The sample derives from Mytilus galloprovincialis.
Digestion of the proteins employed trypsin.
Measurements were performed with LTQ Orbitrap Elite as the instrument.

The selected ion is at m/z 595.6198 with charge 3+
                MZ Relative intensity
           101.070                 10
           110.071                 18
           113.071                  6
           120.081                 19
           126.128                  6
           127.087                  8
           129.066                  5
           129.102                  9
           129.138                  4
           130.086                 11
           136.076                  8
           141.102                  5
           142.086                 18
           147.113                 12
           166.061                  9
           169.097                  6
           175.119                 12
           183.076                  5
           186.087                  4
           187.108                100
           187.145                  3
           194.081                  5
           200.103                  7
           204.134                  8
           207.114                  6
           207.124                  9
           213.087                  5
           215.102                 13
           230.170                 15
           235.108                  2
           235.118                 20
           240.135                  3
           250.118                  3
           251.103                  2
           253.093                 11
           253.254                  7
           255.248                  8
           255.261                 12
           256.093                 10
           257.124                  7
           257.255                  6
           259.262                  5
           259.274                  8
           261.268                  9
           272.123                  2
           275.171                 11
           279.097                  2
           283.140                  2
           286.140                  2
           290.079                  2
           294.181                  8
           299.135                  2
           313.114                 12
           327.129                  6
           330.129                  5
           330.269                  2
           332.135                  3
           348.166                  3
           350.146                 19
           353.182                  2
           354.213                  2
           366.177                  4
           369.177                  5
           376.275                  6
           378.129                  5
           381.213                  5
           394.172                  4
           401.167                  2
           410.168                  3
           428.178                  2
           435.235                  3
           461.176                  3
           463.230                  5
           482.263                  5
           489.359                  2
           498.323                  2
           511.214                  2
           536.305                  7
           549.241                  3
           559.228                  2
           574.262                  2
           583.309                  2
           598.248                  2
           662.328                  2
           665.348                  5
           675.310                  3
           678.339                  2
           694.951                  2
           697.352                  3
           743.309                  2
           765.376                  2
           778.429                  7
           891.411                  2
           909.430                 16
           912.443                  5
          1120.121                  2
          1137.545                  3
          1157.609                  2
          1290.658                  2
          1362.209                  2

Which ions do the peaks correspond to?
187.108 a2; 350.146 int. PHD; 120.081 Imm-F; 110.071 Imm-H; 909.430 y8; 215.102 b2; 147.113 y1; 130.086 y1-NH3; 101.070 Imm-Q; 129.102 y1-H2O; 294.181 y2; 327.129 int. PDN; 463.230 int. PHDL; 381.213 y3; 482.263 y4; 366.177 int. HDL; 675.310 int. PHDLPD; 1137.545 y10; 697.352 y6; 583.309 y5; 286.140 b3; 428.178 int. PDNT

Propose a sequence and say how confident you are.
* DVAQPHDLPDNTTSFK (prob. 99%)

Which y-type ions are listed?
y1, y2, y3, y4, y5, y6, y8 and y10.

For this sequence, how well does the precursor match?
The error is -0.1 ppm, given a calculated m/z of 595.6198.

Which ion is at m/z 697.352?
The peak at m/z 697.352 is the ion y6, which here means the last 6 residues (NTTSFK), charge 1+.

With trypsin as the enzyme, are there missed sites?
No site was missed.